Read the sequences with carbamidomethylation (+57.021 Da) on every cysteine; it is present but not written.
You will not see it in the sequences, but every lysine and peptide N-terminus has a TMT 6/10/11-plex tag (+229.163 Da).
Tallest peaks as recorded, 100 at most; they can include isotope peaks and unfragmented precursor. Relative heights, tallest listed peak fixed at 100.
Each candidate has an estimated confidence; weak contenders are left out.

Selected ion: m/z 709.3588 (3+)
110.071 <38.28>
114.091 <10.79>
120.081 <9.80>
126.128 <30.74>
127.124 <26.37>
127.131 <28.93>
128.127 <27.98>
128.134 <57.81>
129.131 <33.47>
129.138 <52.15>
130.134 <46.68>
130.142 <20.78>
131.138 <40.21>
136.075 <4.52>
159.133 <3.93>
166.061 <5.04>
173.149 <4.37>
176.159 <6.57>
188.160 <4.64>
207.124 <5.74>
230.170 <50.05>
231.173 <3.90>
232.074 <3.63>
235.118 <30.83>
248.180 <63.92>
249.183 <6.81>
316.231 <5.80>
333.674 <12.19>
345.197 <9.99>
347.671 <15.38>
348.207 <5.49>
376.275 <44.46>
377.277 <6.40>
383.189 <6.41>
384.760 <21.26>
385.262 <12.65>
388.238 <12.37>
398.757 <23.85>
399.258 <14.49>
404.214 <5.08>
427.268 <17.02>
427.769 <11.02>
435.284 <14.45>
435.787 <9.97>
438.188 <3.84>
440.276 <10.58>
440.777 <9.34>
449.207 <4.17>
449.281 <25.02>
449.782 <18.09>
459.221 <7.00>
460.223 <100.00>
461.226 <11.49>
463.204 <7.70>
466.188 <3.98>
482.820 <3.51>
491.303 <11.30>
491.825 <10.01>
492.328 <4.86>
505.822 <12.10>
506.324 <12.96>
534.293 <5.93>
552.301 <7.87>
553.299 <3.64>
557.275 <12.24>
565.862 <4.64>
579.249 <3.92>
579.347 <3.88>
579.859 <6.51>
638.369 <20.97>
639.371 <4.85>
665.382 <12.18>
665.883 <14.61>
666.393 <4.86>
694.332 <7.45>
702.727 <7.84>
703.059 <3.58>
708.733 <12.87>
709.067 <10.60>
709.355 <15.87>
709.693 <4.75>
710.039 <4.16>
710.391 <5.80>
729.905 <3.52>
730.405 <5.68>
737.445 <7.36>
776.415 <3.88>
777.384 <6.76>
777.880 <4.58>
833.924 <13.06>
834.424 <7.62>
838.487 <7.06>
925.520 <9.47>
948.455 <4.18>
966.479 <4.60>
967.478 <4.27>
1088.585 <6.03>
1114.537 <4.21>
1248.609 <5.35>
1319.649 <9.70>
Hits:
* DDPHACYSTVFDKL	0.98
Molecular formula: C89[13C]8H146N20[15N]2O29S
Calculated monoisotopic mass: 2125.0556 Da
Share of listed intensity explained: 50%
Bond coverage: 6 of 13
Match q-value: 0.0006
Taxon: Bos taurus
Cleavage: one end was not made by the enzyme
Residues whose order the peaks leave open: Y7-L14
Annotated peaks:
| m/z | ion |
|---|---|
| 110.071 | imm. H |
| 114.091 | y1-H2O |
| 120.081 | imm. F |
| 126.128 | reporter |
| 127.124 | reporter |
| 127.131 | reporter |
| 128.127 | reporter |
| 128.134 | reporter |
| 129.131 | reporter |
| 129.138 | reporter |
| 130.134 | reporter |
| 130.142 | reporter |
| 131.138 | reporter |
| 136.075 | imm. Y |
| 230.170 | intact tag |
| 231.173 | intact tag iso1 |
| 345.197 | b1 |
| 347.671 | b4²⁺ |
| 383.189 | b5²⁺ |
| 460.223 | b2 |
| 461.226 | b2 iso1 |
| 463.204 | b6²⁺ |
| 466.188 | int. PHAC |
| 557.275 | b3 |
| 579.249 | b8-H2O²⁺ |
| 694.332 | b4 |
| 709.355 | precursor³⁺ |
| 709.693 | precursor³⁺ iso1 |
| 833.924 | y12²⁺ |
| 834.424 | y12²⁺ iso1 |

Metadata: Source species: Bos taurus. Experimental condition: strain: Holstein; material: blood plasma. Protein cleavage by trypsin. Tandem mass spectra were obtained on Q Exactive Plus.